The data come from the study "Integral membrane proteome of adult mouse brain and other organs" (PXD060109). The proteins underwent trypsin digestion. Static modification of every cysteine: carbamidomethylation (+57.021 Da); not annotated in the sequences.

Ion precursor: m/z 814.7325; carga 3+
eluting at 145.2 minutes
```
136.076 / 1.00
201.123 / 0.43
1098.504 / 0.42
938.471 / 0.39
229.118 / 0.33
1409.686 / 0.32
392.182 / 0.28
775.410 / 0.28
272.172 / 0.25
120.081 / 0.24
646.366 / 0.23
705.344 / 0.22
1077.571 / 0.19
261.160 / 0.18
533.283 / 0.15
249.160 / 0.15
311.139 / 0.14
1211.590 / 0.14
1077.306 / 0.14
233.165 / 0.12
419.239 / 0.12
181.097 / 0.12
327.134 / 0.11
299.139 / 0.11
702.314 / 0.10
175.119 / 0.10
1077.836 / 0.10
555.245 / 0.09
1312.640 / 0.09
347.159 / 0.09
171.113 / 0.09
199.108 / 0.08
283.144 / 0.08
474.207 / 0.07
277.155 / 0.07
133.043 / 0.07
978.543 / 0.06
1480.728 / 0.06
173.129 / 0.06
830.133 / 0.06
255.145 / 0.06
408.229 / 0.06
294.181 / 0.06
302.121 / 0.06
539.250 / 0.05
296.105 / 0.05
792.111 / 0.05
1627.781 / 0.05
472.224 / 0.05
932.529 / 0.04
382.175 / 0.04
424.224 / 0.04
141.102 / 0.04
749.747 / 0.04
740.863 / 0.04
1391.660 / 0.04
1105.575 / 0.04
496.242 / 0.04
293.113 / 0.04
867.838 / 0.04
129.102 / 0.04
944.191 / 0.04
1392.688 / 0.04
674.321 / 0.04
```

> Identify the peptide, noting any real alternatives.
DLYYFIFAPTLCYELNFPR, secure, 99%

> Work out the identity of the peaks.
y1 = 175.119 | y2 = 272.172 | y3 = 419.239 | y4 = 533.283 | y5 = 646.366 | y6 = 775.410 | y7 = 938.471 | y8 = 1098.504 | y9 = 1211.590 | y10 = 1312.640 | y11 = 1409.686 | y11(2+) = 705.344 | y12 = 1480.728 | y12(2+) = 740.863 | y13 = 1627.781 | b2 = 229.118 | b3 = 392.182 | b4 = 555.245 | b5 = 702.314 | y2-NH3 = 255.145 | a2 = 201.123 | a5 = 674.321 | int(PT-CO) = 171.113 | int(PT-H2O) = 181.097 | int(PT) = 199.108 | int(FI-CO) = 233.165 | int(LY-CO) = 249.160 | int(FI) = 261.160 | int(LY) = 277.155 | int(YF-CO) = 283.144 | int(YE) = 293.113 | int(YY-CO) = 299.139 | int(YF) = 311.139 | int(YY) = 327.134 | int(FIF) = 408.229 | int(YFI) = 424.224 | int(PTLC) = 472.224 | Imm-F = 120.081 | Imm-C(cam) = 133.043 | Imm-Y = 136.076

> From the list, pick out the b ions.
b2, b3, b4 and b5.